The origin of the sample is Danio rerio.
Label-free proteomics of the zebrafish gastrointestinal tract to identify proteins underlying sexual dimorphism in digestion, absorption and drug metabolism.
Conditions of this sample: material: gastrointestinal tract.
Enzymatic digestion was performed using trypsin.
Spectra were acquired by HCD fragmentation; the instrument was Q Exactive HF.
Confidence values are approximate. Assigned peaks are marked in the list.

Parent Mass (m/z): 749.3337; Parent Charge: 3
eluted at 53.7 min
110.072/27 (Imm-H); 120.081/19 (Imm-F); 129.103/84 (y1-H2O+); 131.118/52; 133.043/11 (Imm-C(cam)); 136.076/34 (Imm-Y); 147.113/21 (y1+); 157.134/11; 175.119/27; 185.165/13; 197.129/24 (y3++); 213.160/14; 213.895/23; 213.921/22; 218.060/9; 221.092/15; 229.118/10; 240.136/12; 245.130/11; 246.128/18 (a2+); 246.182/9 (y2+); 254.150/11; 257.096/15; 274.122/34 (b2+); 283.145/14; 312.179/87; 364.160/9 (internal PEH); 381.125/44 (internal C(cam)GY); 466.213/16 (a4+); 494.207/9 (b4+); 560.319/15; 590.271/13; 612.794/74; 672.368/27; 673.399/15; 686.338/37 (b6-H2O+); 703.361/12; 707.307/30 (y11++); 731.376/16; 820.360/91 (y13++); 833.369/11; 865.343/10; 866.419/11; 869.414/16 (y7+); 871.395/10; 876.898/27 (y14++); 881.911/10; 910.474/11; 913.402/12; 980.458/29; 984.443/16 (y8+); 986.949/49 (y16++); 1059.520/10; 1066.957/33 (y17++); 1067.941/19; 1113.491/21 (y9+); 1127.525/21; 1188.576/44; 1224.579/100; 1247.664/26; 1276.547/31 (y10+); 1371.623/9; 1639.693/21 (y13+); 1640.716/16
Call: IC(cam)GYLPEHYEDTC(cam)NTFVK, probability 99%
Mods: carbamidomethylation on C2 and carbamidomethylation on C13 | Calculated mass: 2244.9820 Da | Error: -1.2 ppm | Order taken from the database: G3-Y4, P6-E7, T12-T15